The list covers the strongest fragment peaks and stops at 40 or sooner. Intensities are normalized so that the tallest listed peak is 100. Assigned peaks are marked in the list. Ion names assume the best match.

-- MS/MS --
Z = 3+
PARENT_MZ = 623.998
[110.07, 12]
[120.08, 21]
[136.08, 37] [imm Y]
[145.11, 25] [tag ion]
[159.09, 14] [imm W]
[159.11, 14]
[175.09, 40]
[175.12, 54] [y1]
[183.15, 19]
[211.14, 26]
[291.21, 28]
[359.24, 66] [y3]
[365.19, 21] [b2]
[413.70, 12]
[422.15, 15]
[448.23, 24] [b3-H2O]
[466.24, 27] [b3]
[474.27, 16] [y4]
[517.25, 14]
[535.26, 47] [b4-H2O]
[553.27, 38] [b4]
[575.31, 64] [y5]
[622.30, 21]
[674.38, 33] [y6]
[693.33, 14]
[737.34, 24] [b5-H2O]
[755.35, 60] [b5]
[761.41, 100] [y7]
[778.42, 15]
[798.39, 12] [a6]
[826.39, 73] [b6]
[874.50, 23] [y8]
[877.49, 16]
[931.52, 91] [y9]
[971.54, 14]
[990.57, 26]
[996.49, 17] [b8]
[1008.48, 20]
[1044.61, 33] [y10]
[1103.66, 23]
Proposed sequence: (+144.10)-GYTSW(+15.99)AIGLSVTDLAR 0.90
PTMs: an iTRAQ 4-plex tag on the N-terminus and oxidation on W5
Formula: C81[13C]3H132N21[15N]O26
Calculated monoisotopic mass: 1868.9754 Da
Species: Mus musculus
Stretches of unproven order: G1-Y2, L14-A15

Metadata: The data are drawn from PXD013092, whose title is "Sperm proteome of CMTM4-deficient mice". Sample species: Mus musculus. Experimental condition: material: sperm; itraq mix: Cmtm4 knockout and wild type. Digest: trypsin. The instrument in this experiment was Q Exactive.